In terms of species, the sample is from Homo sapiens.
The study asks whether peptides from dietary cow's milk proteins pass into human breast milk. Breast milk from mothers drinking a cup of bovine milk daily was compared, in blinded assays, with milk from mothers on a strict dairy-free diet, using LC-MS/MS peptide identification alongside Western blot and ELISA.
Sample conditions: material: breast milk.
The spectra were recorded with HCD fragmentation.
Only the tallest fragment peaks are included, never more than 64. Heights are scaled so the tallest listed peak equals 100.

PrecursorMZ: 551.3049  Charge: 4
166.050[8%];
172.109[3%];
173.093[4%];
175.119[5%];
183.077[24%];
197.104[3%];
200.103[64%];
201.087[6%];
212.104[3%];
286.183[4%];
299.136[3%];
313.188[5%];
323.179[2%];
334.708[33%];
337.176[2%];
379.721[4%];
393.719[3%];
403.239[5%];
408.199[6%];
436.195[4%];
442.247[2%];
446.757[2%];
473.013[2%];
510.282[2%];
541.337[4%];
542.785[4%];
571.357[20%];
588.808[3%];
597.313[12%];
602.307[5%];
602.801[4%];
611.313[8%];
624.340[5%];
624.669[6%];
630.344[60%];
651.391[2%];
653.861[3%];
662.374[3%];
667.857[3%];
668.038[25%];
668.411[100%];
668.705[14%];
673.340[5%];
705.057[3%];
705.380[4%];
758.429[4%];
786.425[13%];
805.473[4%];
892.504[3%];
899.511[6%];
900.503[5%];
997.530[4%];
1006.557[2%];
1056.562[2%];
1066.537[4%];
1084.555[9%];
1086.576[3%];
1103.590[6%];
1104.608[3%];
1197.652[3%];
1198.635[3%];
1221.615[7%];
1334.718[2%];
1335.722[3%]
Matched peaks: y1 +R (175.119), y5 (571.357), y5^2+ (286.183), y6 +P (668.411), y6^2+ (334.708), y7 +H (805.473), y7^2+ (403.239), y8 +S (892.504), y8^2+ (446.757), y10 +PN (1103.590), y16^3+ (630.344), y16^4+ (473.013), y17^3+ +I (668.038), b2 +AQ (200.103), b3 +I (313.188), y10-NH3 (1086.576), b2-NH3 (183.077), a2 (172.109), internal PN (212.104), internal PNS (299.136), internal PNSH (436.195), internal PQRQ (510.282), internal PQRQY (673.340), internal PQRQYL (786.425)
Shortlist:
* AQIPQRQYLPNSHPPTVVR picked at isotope +1 (strong)
PTMs: none
Calculated monoisotopic mass: 2200.1865 Da
Matched intensity: 69%